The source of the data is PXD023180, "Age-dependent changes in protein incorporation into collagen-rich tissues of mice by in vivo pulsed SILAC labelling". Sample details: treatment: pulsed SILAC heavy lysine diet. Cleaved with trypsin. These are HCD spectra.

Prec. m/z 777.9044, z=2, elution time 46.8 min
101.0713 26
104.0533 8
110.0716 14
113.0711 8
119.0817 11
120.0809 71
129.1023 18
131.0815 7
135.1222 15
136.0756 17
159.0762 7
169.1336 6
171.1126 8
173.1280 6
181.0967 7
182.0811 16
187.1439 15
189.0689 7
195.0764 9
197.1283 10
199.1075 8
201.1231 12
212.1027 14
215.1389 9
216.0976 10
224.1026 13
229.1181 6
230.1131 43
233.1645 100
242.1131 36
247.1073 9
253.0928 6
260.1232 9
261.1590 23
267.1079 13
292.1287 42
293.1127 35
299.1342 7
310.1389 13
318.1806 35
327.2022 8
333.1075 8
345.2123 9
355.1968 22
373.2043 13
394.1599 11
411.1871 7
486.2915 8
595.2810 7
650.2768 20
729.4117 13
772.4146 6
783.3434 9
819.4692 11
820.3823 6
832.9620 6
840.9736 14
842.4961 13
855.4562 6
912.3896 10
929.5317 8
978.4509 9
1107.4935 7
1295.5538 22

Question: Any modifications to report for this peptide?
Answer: No, none to report.

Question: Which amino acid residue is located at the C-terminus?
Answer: The residue is tyrosine (Y).

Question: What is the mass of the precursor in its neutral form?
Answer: Result 1553.794 Da; calc: (m/z − 1.00728) × 2.

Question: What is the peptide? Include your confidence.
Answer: ASTILKDLSSQTQY
Match probability: 99%
Not ruled out: none

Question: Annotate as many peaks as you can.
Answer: 101.0713 [Imm-Q] | 131.0815 [a2] | 136.0756 [Imm-Y] | 159.0762 [b2] | 182.0811 [y1] | 242.1131 [b3-H2O] | 260.1232 [b3] | 292.1287 [y2-H2O] | 293.1127 [y2-NH3] | 310.1389 [y2] | 345.2123 [a4] | 355.1968 [b4-H2O] | 373.2043 [b4] | 394.1599 [y3-NH3] | 411.1871 [y3] | 486.2915 [b5] | 729.4117 [b7] | 842.4961 [b8] | 929.5317 [b9]

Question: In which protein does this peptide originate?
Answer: Collagen alpha-1(XII) chain (Col12a1, Q60847), residues 1617 to 1630.